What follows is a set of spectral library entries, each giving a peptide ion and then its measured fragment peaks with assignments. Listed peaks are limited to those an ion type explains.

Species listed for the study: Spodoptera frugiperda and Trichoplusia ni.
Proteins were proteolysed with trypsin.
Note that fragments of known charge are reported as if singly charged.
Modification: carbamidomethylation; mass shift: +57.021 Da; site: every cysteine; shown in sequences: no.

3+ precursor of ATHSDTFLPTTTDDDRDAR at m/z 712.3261
<pre>
[1825.821,100] y16
[246.156,62] y2
[1962.873,40] y17
[1623.754,31] y14
[1738.780,27] y15
[1944.867,25] y17-H2O
[631.781,20] y11++
[310.151,12] b3
[1245.533,11] y11-NH3
[292.141,9] b3-H2O
[761.868,8] y13++
[225.098,8] int HS
[1244.553,7] y11-H2O
[517.286,6] y4
[688.323,4] y12++
[1262.560,4] y11
[316.660,4] y5++
[175.118,3] y1
[239.114,3] int TH
[904.420,3] y16-H2O++
[747.339,3] y6
[374.177,3] y6++
[304.112,3] int SDT
[145.097,2] a2
[120.081,2] imm F
</pre>
ID confidence: high

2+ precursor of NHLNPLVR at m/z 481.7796
<pre>
[711.452,100] y6
[598.368,69] y5
[252.109,60] b2
[235.083,40] b2-NH3
[484.324,37] y4
[848.510,28] y7
[365.194,17] b3
[175.119,13] y1
[224.115,9] a2
[251.151,6] int HL
[467.300,5] y4-NH3
[348.169,5] b3-NH3
[347.182,5] b3-H2O
[462.212,4] b4-NH3
[581.345,4] y5-NH3
[479.237,4] b4
[223.155,4] int HL-CO
[274.188,2] y2
[325.189,2] int LNP
[211.144,1] int PL
[228.135,1] int LN
</pre>
ID confidence: high

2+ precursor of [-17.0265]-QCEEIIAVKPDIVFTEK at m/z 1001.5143
<pre>
[530.158,100] b4
[1246.706,65] y11
[948.503,56] y8
[643.239,50] b5
[1359.787,39] y12
[401.112,38] b3
[1076.605,35] y9
[259.092,30] int EE
[272.070,30] b2
[756.327,23] b6
[1175.664,16] y10
[524.272,14] y4
[690.352,8] b12++
[377.205,8] y3
[827.365,8] b7
[129.102,7] y1-H2O
[512.146,6] b4-H2O
[326.172,5] int PDI
</pre>
ID confidence: high